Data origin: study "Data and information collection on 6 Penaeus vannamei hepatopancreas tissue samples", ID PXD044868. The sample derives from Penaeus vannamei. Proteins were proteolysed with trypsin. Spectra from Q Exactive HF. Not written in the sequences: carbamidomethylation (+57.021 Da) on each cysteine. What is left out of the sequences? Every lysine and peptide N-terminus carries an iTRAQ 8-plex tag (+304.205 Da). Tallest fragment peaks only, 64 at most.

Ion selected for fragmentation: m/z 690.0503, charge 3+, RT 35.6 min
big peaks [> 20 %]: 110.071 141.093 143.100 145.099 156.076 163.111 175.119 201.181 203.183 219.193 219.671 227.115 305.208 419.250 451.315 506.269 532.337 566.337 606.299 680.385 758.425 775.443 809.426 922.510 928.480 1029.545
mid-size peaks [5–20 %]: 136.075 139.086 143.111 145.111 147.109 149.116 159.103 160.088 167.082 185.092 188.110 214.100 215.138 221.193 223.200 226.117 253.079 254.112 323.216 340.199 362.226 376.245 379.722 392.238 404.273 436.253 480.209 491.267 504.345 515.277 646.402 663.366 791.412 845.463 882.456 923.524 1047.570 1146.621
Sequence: NLPESTTVLENDK
How sure: 99%
Modified residues: only the fixed ones
Calculated mass: 2067.1309 Da
Mass error: -0.9 ppm
Matched intensity: 33%
Bond coverage: 9 of 12
From protein: Basigin (C7M84_009203, A0A3R7MY06)
Neutral mass: 2067.129 Da
Annotation: [(305.208, "whole tag"), (419.250, "b(1)+"), (451.315, "y(1)+"), (504.345, "a(2)+"), (532.337, "b(2)+"), (566.337, "y(2)+"), (663.366, "y(3)-NH3+"), (680.385, "y(3)+"), (758.425, "b(4)+"), (791.412, "y(4)-H2O+"), (809.426, "y(4)+"), (845.463, "b(5)+"), (922.510, "y(5)+"), (1029.545, "b(7)-H2O+"), (1146.621, "b(8)+")]